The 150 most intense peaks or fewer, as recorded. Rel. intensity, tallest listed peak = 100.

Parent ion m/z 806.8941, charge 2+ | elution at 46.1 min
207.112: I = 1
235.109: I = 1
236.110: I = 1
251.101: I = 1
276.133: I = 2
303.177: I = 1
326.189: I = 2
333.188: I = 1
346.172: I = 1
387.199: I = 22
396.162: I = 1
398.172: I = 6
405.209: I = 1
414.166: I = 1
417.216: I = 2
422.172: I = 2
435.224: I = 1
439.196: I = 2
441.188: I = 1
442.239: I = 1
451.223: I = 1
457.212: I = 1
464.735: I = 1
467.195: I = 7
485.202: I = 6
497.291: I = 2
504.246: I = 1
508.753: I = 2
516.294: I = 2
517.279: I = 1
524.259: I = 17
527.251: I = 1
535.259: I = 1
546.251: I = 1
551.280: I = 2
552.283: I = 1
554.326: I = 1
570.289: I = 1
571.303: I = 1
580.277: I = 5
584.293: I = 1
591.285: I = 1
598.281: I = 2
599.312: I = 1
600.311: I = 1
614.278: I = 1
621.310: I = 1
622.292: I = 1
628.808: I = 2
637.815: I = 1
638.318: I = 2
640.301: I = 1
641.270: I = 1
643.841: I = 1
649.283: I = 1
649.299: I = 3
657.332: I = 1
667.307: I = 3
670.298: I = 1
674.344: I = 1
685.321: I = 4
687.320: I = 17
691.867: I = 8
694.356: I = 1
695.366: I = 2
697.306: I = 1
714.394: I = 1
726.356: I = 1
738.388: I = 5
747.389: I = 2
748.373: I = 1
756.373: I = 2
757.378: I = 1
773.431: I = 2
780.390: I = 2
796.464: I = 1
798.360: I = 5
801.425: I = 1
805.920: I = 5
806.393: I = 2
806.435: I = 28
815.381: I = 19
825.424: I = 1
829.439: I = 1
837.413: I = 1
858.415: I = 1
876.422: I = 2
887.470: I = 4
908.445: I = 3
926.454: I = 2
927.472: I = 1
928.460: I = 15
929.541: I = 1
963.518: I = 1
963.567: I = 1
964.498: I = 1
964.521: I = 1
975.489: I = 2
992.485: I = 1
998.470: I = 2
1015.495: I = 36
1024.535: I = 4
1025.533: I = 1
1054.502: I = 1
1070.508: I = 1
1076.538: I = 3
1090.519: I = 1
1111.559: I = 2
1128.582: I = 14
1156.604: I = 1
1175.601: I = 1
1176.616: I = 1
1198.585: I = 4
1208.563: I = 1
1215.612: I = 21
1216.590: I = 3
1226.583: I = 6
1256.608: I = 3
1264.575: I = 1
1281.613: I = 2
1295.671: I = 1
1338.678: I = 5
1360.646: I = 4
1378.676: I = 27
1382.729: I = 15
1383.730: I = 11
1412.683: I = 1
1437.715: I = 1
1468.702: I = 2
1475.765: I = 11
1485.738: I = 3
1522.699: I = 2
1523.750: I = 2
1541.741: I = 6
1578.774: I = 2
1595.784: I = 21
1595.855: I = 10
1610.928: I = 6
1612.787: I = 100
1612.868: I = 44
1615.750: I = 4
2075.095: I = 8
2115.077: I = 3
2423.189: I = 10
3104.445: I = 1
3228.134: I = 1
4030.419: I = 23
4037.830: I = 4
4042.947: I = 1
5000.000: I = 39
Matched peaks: 207.112 is a2, 235.109 is b2, 387.199 is y3, 398.172 is b3, 414.166 is internal YYS, 457.212 is a4, 464.735 is y7 2+, 467.195 is b4-H2O, 485.202 is b4, 524.259 is y4, 527.251 is internal YYSL, 570.289 is a5, 580.277 is b5-H2O, 598.281 is b5, 667.307 is b6-H2O, 670.298 is y5-NH3, 685.321 is b6, 687.320 is y5, 780.390 is b7-H2O, 798.360 is y6-NH3, 815.381 is y6, 908.445 is b8-H2O, 926.454 is b8, 928.460 is y7, 998.470 is y8-NH3, 1015.495 is y8, 1111.559 is y9-NH3, 1128.582 is y9, 1198.585 is y10-NH3, 1208.563 is b10-H2O, 1215.612 is y10, 1226.583 is b10, 1378.676 is y11, 1541.741 is y12
Top hit: AYYSLSLQYHPDR
Confidence: confident
Lower-ranked matches: -
Molecular formula: C74H105N19O22
Error: +3.4 ppm
Matched intensity: 35%
Bond coverage: 10 of 12
Neutral mass: 1611.774 Da
Stretches of unproven order: P11-R13
Further peaks fit a co-eluting peptide: QFYVTVEREEWK (2+), giving 276.133 is b2, 439.196 is b3, 738.388 is b6, 876.422 is y6, 975.489 is y7, 1076.538 is y8, 1175.601 is y9, 1281.613 is b10, 1338.678 is y10, 1485.738 is y11

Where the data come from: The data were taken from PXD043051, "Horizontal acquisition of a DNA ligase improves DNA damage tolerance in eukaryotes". Taxon: Adineta vaga. Recorded for this sample: material: whole animal soluble protein extract. Digestion protease: trypsin. Tandem mass spectra were obtained on timsTOF Pro.